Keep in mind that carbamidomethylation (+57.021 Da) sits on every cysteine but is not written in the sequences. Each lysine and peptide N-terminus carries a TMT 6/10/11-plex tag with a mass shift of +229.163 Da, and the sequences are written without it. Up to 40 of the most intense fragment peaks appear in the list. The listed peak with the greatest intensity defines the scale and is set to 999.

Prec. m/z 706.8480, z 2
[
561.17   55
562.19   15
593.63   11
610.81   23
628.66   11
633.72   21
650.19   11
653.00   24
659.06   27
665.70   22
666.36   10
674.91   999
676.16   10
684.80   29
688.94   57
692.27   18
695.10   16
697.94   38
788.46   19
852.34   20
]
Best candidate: TAM(ox)SSETPTSR
Confidence: 60%
Fragment ions:
[
561.17   55 (y5)
562.19   15 (y5 iso1)
593.63   11 (?)
610.81   23 (?)
628.66   11 (?)
633.72   21 (?)
650.19   11 (?)
653.00   24 (?)
659.06   27 (?)
665.70   22 (?)
666.36   10 (?)
674.91   999 (?)
676.16   10 (?)
684.80   29 (?)
688.94   57 (?)
692.27   18 (?)
695.10   16 (?)
697.94   38 (p-H2O^2)
788.46   19 (?)
852.34   20 (b6)
]

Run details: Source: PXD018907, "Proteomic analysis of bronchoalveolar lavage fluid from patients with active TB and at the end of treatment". Sampled organism(s): Homo sapiens. Recorded for this sample: material: bronchoalveolar lavage fluid supernatant; mixed groups: active TB pretreatment and end of treatment in one TMT set; extract: albumin and IgG depleted, C18 StageTip fractionated peptides; fraction: fraction 1. Enzyme used for proteolysis: trypsin. Setup: Orbitrap Fusion Lumos, CID. Low-resolution MS/MS; allow 0.5 m/z on fragment masses.